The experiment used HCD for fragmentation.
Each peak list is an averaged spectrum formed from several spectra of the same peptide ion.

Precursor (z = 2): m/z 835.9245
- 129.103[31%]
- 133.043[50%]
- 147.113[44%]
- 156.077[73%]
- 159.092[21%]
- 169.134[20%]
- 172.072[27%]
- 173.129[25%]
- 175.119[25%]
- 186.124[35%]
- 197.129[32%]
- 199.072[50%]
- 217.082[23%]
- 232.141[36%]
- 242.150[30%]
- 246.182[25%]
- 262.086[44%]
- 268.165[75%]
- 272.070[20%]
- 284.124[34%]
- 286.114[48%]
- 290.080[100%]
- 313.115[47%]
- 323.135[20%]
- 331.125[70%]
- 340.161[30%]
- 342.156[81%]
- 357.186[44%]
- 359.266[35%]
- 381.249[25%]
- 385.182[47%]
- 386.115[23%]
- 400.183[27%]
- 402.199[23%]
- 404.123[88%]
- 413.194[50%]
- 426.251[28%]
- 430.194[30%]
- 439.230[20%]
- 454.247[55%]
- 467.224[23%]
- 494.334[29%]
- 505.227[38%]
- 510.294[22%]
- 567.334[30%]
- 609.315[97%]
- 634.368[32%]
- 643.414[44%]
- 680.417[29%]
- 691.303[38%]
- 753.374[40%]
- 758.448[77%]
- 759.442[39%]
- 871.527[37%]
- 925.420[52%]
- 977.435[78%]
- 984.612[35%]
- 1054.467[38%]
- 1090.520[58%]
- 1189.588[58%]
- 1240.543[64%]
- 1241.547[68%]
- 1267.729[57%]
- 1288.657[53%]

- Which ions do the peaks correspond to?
  y1-H2O 129.103
a1 133.043
y1 147.113
y2 246.182
a2 262.086
b2-H2O 272.070
int(PGE) 284.124
b2 290.080
y3 359.266
b3-H2O 386.115
int(N[Deamidated]GQV) 400.183
b3 404.123
int(PGELL) 510.294
y12++ 634.368
y6 643.414
y7 758.448
y7 M+1 759.442
y8 871.527
y9 984.612
y12 1267.729

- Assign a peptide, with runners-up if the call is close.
  C[Carbamidomethyl]ENPGELLN[Deamidated]GQVIVK (0.99)

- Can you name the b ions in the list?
  b2 and b3.

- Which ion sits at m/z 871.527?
  The ion observed at m/z 871.527 is y8. It represents the last 8 residues (LNGQVIVK), charge 1+.

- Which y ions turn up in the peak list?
  y1, y2, y3, y6, y7, y8, y9 and y12.

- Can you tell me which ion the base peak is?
  m/z 290.080 is identified as b2, representing the first 2 residues (CE), charge 1+.